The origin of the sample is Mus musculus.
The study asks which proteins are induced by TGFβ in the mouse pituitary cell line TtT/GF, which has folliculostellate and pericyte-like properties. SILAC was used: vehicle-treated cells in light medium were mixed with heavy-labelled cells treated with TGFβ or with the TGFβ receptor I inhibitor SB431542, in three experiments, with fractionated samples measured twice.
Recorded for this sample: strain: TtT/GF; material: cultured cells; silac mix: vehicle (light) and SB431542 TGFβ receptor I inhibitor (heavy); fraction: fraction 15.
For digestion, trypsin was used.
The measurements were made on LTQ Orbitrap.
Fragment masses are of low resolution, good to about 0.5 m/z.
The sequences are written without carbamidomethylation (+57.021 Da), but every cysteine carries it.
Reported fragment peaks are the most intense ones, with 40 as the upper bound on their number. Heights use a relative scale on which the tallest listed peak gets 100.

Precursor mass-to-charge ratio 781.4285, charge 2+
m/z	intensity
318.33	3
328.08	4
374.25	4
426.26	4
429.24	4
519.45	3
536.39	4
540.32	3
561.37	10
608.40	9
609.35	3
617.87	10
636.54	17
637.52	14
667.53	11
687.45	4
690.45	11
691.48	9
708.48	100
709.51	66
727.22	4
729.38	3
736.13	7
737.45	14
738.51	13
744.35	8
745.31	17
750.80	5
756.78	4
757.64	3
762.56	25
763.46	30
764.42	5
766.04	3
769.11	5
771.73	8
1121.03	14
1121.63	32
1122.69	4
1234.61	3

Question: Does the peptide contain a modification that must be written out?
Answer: Yes, modified as follows: a heavy SILAC label on K13.

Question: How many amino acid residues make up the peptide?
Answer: The peptide has 13 residues.

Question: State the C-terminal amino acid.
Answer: K (lysine).

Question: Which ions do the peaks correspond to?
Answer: y4+ 540.32, y5+ +F 687.45, y9+ 1121.63, y9++ 561.37, y10+ +L 1234.61, y10++ 617.87, y11++ +V 667.53, b3+ +VEV 328.08, b7+ 762.56, b7-H2O+ 744.35, y9+ iso1 1122.69

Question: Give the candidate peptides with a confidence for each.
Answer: VEVLPSHLFLCNK[Label:13C(6)]
Probability: 99%

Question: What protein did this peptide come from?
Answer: Volume-regulated anion channel subunit LRRC8C (Lrrc8c, Q8R502), residues 672 to 684.

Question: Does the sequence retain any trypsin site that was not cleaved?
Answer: Zero missed sites.

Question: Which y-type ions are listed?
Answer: y4, y5, y9, y10 and y11.

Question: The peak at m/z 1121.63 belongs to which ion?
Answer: The ion y9+ gives the peak at m/z 1121.63; it corresponds to the last 9 residues (PSHLFLCNK), charge 1+.